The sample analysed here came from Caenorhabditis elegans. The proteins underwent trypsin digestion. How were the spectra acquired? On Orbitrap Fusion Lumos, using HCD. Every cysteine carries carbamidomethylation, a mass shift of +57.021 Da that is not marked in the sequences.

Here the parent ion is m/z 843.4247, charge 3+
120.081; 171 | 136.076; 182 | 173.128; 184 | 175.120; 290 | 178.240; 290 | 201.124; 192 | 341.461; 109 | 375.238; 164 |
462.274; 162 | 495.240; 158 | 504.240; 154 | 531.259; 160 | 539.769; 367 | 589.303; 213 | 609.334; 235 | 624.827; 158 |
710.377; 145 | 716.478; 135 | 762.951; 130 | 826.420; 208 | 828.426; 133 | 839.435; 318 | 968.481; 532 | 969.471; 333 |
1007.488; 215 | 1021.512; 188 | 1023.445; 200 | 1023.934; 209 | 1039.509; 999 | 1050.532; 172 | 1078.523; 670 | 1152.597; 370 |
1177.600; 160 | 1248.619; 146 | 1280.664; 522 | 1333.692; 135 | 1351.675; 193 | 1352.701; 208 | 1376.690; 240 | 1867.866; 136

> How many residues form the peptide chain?
The peptide is 23 residues long.

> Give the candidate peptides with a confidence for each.
TRVEQETYAVAGAIAEETFSSIR
Conf.: 0.99
Alternatives: nothing close

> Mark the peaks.
1039.509 [y9] | 1078.523 [b9] | 968.481 [y8] | 1280.664 [y12] | 1152.597 [y10] | 539.769 [b9²⁺] | 839.435 [y7] | 175.120 [y1] | 1376.690 [b13] | 609.334 [y5] | 1007.488 [b8] | 589.303 [b10²⁺] | 826.420 [b7-H2O] | 1351.675 [y13] | 201.124 [int(SI)] | 1021.512 [y9-H2O] | 173.128 [int(SI-CO)] | 136.076 [immonium Y] | 1050.532 [a9] | 120.081 [immonium F] | 375.238 [y3] | 462.274 [y4] | 1177.600 [b10] | 531.259 [b9-NH3²⁺] | 495.240 [b8-H2O²⁺] | 624.827 [b11²⁺] | 504.240 [b8²⁺] | 1248.619 [b11] | 710.377 [y6] | 1333.692 [y13-H2O]